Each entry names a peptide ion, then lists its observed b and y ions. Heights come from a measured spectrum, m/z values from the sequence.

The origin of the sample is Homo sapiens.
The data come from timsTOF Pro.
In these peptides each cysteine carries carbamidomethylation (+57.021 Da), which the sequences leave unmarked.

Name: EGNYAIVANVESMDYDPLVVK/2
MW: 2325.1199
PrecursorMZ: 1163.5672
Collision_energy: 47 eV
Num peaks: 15
464.178 988 b4
535.215 999 b5
555.386 693 y5
648.299 738 b6
747.367 431 b7
818.404 613 b8
932.447 409 b9
948.504 545 y8
1031.516 238 b10
1079.544 284 y9
1166.576 340 y10
1247.590 613 b12
1295.619 216 y11
1394.687 726 y12
1579.767 136 y14

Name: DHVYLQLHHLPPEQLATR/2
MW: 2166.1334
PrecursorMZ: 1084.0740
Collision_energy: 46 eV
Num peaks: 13
253.093 999 b2
460.288 761 y4
628.309 722 b5
756.367 953 b6
814.442 469 y7
869.452 377 b7
911.495 169 y8
1006.510 776 b8
1024.579 584 y9
1143.569 484 b9
1161.637 507 y10
1256.653 707 b10
1411.781 154 y12

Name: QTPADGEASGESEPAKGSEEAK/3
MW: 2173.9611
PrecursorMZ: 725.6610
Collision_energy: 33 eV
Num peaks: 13
398.203 441 b4
458.740 797 y9++
620.289 308 y6
703.326 563 y14++
738.844 537 y15++
770.332 680 b8
819.421 356 y8
831.876 340 y17++
889.390 739 y18++
916.473 999 y9
924.908 478 y19++
973.435 399 y20++
1045.516 266 y10

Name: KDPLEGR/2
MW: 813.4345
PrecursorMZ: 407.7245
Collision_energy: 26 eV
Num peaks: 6
244.129 89 b2
361.183 155 y3
454.266 73 b4
474.267 102 y4
571.320 999 y5
686.347 236 y6

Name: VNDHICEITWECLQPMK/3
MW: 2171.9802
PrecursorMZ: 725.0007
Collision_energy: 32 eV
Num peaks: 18
278.153 742 y2
290.148 681 b5++
375.206 804 y3
434.685 999 b7++
466.204 637 b4
503.265 804 y4
579.289 637 b5
699.311 619 b11++
739.319 539 b6
776.379 911 y6
779.327 893 b12++
868.362 760 b7
905.422 637 y7
981.446 583 b8
1082.494 663 b9
1091.501 530 y8
1192.549 769 y9
1268.573 265 b10